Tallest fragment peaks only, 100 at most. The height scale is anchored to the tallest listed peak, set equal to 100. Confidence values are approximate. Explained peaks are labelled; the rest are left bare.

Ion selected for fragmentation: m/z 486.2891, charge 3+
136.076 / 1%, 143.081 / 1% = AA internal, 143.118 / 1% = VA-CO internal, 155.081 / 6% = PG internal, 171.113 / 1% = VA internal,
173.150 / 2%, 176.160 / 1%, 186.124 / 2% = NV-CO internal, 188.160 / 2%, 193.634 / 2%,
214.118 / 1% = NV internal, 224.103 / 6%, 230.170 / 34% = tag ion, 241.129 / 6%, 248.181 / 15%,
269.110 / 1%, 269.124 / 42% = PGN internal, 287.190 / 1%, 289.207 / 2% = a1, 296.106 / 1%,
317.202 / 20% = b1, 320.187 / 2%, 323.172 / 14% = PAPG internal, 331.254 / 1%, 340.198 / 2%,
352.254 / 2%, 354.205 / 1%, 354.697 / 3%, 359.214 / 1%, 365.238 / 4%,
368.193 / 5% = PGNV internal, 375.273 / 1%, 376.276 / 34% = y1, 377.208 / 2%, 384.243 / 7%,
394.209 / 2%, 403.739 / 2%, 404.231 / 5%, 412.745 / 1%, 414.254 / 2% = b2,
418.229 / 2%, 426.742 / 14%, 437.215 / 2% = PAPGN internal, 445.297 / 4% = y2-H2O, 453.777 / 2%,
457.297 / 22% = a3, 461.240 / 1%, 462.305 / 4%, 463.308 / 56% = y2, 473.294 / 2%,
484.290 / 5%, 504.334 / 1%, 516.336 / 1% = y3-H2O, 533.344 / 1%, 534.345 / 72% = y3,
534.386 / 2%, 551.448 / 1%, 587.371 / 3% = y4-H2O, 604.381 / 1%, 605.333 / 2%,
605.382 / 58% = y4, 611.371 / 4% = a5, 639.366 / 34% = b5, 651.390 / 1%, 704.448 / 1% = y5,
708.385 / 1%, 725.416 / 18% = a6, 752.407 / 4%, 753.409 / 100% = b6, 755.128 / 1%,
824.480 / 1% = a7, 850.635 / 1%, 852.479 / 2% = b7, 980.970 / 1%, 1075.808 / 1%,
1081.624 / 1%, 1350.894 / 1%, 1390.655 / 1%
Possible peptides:
1) (tmt)-SPAPGNVAASK(tmt) (confident)
Modified residues: a TMT 6/10/11-plex tag on the N-terminus and a TMT 6/10/11-plex tag on K11
Chemical formula: C58[13C]8H111N15[15N]2O19
Precursor mass error: +0.2 ppm
Share of listed intensity explained: 81%
Cleavages seen: 8 of 10
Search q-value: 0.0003
Protein match: Specifically androgen-regulated gene protein (SARG, Q9BW04)
Location: 429-439
Species: Homo sapiens
Precursor neutral mass: 1455.845 Da
Residues whose order the peaks leave open: A3-G5

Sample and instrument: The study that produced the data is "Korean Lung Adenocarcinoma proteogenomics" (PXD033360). Origin (species): Homo sapiens. Experimental condition: material: lung tissue; clinical group: never-smoker lung adenocarcinoma without EGFR or ALK alteration; extract: tryptic peptides, high-pH reversed-phase fraction, global proteome; fraction: 21. Enzymatic digestion was performed using trypsin. Acquisition details: instrument Q Exactive, fragmentation HCD.